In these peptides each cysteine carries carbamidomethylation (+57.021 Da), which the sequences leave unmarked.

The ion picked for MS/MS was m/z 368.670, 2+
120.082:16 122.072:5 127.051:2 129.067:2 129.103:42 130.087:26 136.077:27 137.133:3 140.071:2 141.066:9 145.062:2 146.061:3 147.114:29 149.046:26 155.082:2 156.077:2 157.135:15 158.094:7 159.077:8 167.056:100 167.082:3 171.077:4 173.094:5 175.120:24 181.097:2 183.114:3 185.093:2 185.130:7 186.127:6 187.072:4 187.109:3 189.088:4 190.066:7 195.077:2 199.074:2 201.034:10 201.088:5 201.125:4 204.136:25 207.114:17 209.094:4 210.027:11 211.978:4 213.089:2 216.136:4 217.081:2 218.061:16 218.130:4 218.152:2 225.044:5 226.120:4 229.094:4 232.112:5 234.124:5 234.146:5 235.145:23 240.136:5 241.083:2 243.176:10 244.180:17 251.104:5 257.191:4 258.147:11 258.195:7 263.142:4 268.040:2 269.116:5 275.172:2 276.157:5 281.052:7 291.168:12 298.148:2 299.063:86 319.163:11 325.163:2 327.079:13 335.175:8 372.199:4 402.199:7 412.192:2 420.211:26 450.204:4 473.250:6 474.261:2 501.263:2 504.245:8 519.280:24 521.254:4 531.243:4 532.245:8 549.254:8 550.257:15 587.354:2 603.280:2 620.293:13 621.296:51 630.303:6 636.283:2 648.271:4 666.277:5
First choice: GCVTDGK [0.98]
Formula: C28H49N9O12S | Calculated mass: 735.3221 Da | Bond coverage: 5 of 6 | Precursor neutral mass: 735.325 Da | Order not fixed by the main ion series: G1-C2
Matched peaks: 147.11 (y1), 204.14 (y2), 319.16 (y3), 420.21 (y4), 519.28 (y5), 218.06 (b2), 129.10 (y1-H2O), 130.09 (y1-NH3), 186.13 (y2-H2O), 187.11 (y2-NH3), 402.20 (y4-H2O), 190.07 (a2)

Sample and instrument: Species: Arabidopsis thaliana. Conditions of this sample: strain: Col-0; genotype: wild type; material: seedlings (cotyledons); treatment: lincomycin; time: 6 days after sowing; extract: soluble protein fraction. Protease for the digest: trypsin. Data were collected on Q Exactive.